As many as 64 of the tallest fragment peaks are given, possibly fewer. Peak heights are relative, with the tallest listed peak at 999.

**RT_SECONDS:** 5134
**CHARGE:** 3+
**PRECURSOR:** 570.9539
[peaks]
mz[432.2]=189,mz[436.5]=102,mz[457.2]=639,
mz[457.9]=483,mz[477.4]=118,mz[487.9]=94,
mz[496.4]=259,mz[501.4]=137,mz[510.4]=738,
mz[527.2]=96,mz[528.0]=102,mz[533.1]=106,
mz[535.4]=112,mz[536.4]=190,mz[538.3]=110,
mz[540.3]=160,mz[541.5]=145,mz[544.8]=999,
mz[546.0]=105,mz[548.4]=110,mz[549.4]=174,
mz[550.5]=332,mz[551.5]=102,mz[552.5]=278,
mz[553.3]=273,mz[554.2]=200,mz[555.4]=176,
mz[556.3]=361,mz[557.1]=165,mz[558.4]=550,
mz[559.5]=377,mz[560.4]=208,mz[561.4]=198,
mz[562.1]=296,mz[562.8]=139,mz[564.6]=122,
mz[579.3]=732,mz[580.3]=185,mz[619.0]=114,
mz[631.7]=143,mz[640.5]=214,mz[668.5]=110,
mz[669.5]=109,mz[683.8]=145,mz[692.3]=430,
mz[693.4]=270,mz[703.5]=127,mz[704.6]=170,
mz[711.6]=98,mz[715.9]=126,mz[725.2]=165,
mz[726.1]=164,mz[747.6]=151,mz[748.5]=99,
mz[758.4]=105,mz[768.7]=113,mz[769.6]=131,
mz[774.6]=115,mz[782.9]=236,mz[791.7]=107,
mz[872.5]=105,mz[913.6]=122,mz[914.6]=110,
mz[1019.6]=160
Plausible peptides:
* KGADSLE[Carbamidomethyl]NFLFQER, 0.40
* [Carbamidomethyl]-KGADSLENFLFQER, 0.15
* KGAD[Carbamidomethyl]SLENFLFQER, 0.05
* something unlisted, 0.40
Localization is not certain.
Measured neutral mass: 1709.840 Da
Peak annotations, taking the likeliest candidate: y3 at 432.2, y7^2 at 477.4, b9^2 at 510.4, y4 at 579.3, y4 M+1 at 580.3, b11^2 at 640.5, y5 at 692.3, b12^2 at 704.6, b7 at 758.4, b8 at 872.5, b9 at 1019.6

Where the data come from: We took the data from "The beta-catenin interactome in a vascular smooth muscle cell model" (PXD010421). Sample: Rattus norvegicus. The peptides result from digestion with trypsin. Which instrument and fragmentation? LTQ Orbitrap Elite and CID. MS2 resolution: low (0.5 m/z tolerance).